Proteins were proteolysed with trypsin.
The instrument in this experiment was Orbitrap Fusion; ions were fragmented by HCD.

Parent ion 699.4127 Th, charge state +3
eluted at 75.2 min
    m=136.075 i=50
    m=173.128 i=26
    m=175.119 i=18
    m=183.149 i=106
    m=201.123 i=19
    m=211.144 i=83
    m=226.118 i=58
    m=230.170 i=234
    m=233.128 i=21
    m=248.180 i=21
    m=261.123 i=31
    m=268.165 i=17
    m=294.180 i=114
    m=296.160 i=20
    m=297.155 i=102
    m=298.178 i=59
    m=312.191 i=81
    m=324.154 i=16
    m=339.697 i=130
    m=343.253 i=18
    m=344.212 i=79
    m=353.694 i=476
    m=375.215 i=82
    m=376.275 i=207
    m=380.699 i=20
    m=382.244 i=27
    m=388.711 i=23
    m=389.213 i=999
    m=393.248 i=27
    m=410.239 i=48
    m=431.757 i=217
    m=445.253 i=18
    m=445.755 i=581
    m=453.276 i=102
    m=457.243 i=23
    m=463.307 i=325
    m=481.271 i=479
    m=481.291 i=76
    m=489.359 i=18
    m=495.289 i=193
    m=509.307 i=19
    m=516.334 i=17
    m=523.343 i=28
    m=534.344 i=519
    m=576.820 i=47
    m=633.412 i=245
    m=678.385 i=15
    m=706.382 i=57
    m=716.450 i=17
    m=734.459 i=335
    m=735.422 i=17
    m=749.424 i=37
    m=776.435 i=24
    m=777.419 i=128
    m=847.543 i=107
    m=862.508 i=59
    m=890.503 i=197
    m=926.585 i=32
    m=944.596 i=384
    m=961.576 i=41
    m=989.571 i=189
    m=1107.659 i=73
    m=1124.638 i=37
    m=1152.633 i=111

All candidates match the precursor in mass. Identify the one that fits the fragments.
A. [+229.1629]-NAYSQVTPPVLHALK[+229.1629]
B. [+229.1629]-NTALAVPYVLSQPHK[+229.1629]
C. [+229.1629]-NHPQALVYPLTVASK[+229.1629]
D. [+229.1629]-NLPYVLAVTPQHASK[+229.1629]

Answer: C

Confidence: 0.99
Peaks accounted for: b5++ = 389.213, b6++ = 445.755, y3 = 534.344, b2 = 481.271, b4++ = 353.694, y7 = 944.596, y5 = 734.459, y2 = 463.307, y4 = 633.412, tag ion = 230.170, y1 = 376.275, b6 = 890.503, b7++ = 495.289, b7 = 989.571, b5 = 777.419, internal PLT-H2O = 294.180, b8 = 1152.633, y6 = 847.543, internal PL-CO = 183.149, a2 = 453.276, internal PQA = 297.155, internal PL = 211.144, internal PLT = 312.191, b1 = 344.212, y8 = 1107.659, a6 = 862.508, internal PQ = 226.118, b4 = 706.382, imm(Y) = 136.075, internal PQAL = 410.239, b8++ = 576.820, a7 = 961.576, a5 = 749.424, a8 = 1124.638, y7-H2O = 926.585, internal YP = 261.123, internal TV-CO = 173.128, internal YP-CO = 233.128, b5-NH3++ = 380.699, internal PQALV = 509.307, internal TV = 201.123, y3-H2O = 516.334, y5-H2O = 716.450, a4 = 678.385